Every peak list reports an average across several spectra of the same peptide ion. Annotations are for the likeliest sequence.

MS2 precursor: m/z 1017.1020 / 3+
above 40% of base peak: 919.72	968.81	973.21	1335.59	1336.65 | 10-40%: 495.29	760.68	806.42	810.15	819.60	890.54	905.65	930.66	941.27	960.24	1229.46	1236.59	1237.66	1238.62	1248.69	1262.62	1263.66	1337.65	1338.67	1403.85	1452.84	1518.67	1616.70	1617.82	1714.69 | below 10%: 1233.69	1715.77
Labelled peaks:
  1714.69 y13
  495.29 b4
  819.60 b7 +PNI
  890.54 b8 +A
  1236.59 b11 +SC[+57.0215]V
  1335.59 b12 +V
  968.81 b24+++
  760.68 y12-H3PO4++
  1616.70 y13-H3PO4
  905.65 b16-H2O++
  1229.46 y20++ or y21-H3PO4++
  1237.66 b11 iso1
  1336.65 b12 iso1
  1617.82 y13-H3PO4 iso1
Peptide call: HEDIPNIASC[+57.0215]VVPLS[+79.9663]DES[+79.9663]LKES[+79.9663]LEK [0.90]
Monoisotopic mass: 3048.2841 Da | Share of listed intensity explained: 55% | Backbone bonds with an ion: 6 of 24

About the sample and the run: The sample derives from Plasmodium falciparum. Method used for fragmentation: CID. Fragment tolerance: 0.5 m/z.